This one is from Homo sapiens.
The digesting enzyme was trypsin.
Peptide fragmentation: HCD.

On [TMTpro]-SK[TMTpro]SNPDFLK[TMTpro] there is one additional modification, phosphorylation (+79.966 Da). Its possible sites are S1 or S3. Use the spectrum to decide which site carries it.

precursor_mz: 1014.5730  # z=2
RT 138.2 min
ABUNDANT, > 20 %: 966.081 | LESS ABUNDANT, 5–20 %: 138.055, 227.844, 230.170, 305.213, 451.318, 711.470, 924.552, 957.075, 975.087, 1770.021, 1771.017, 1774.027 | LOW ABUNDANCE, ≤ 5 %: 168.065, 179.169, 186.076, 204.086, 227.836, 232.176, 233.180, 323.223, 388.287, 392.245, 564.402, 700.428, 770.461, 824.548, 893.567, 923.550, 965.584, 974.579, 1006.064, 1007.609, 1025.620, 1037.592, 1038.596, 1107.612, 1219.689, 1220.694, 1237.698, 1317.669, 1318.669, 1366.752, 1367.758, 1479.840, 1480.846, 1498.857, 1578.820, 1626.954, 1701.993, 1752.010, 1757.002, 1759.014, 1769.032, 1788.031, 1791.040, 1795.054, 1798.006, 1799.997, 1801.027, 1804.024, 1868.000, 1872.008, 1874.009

Modification at S3 explains b1 at 392.245 and b2 at 824.548; modification at S1 does not. The modified residue is S3: [TMTpro]-SK[TMTpro]S[Phospho]NPDFLK[TMTpro].

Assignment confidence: very high, 99%
Assignments: 451.318 [y1], 564.402 [y2], 711.470 [y3], 923.550 [y5], 1037.592 [y6], 392.245 [b1], 824.548 [b2], 1317.669 [b6], 893.567 [b3-H3PO4], 1007.609 [b4-H3PO4], 1219.689 [b6-H3PO4], 1366.752 [b7-H3PO4], 1479.840 [b8-H3PO4], 965.584 [precursor-H3PO4++], 1006.064 [precursor-NH3++], 305.213 [tag ion], 924.552 [y5 isotope], 1038.596 [y6 isotope], 1220.694 [b6-H3PO4 isotope], 1318.669 [b6 isotope], 1367.758 [b7-H3PO4 isotope]